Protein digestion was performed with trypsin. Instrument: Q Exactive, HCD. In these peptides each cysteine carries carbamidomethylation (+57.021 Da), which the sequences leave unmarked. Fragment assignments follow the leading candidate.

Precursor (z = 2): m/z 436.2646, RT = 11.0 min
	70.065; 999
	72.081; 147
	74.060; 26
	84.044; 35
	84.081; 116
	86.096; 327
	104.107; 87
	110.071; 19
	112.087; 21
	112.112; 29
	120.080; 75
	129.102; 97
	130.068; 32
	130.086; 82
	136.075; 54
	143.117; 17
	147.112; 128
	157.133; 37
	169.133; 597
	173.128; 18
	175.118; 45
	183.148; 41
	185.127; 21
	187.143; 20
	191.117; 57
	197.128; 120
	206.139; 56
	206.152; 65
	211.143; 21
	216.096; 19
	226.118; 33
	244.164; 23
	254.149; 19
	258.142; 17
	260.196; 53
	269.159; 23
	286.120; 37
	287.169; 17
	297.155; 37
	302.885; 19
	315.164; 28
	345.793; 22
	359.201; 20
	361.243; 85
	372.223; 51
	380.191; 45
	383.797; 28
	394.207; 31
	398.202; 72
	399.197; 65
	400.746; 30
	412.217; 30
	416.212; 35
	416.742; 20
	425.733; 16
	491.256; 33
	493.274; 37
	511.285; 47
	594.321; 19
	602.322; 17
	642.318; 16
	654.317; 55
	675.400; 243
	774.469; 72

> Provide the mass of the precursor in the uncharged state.
Neutral mass: 870.515 Da; formula: (m/z − 1.00728) × 2.

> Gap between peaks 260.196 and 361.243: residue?
The gap amounts to 101.047; the matching residue is threonine (T) at residue mass 101.048.

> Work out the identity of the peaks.
m/z 70.065: imm P
m/z 72.081: imm V
m/z 74.060: imm T
m/z 84.081: imm K-17
m/z 86.096: imm L/I
m/z 129.102: y1-18
m/z 130.086: y1-17
m/z 147.112: y1
m/z 169.133: a2
m/z 197.128: b2
m/z 216.096: GGT internal
m/z 254.149: b3
m/z 258.142: GTV internal
m/z 260.196: y2
m/z 315.164: VGGT internal
m/z 361.243: y3
m/z 394.207: b5-18
m/z 412.217: b5
m/z 493.274: b6-18
m/z 511.285: b6
m/z 594.321: b7-18
m/z 675.400: y7
m/z 774.469: y8

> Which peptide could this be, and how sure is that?
  PVGGTVTIK (confident, 99%)

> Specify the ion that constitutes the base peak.
That's imm P at m/z 70.065, in other words the immonium ion of proline.

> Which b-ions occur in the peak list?
b2, b3, b5 and b6.